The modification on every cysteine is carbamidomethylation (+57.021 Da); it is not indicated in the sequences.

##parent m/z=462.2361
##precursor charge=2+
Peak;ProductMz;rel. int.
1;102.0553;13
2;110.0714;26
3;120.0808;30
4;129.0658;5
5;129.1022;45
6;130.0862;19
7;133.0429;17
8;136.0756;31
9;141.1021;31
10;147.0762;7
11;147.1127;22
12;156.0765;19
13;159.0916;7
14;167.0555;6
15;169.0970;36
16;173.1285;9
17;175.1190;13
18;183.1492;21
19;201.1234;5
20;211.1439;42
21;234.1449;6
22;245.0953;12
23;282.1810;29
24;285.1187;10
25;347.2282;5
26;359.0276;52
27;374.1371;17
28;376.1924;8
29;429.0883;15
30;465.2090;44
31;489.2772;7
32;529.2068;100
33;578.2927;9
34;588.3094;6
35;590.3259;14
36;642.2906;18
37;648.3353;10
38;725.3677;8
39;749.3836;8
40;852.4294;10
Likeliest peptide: APLIPM(ox)EH
How sure: moderate
Runners-up: APLIP(ox)MEH (very low)
Peak labels (top candidate):
- 529.2068: y4
- 465.2090: y4-CH4SO
- 169.0970: b2
- 141.1021: a2
- 282.1810: b3
- 110.0714: Imm-H
- 156.0765: y1
- 642.2906: y5
- 374.1371: internal PM(ox)E
- 102.0553: Imm-E
- 852.4294: y7
- 285.1187: y2
- 578.2927: y5-CH4SO

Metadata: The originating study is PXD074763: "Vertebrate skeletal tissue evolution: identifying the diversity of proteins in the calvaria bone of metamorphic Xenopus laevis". The analysed material came from Xenopus laevis. The sample: material: calvaria bone (frontoparietal); time: stage NF60 (metamorphic tadpole). For digestion, trypsin was used. Measured on Q Exactive HF-X. Multiply charged fragments may be listed at their singly charged m/z, since the data were charge-deconvoluted.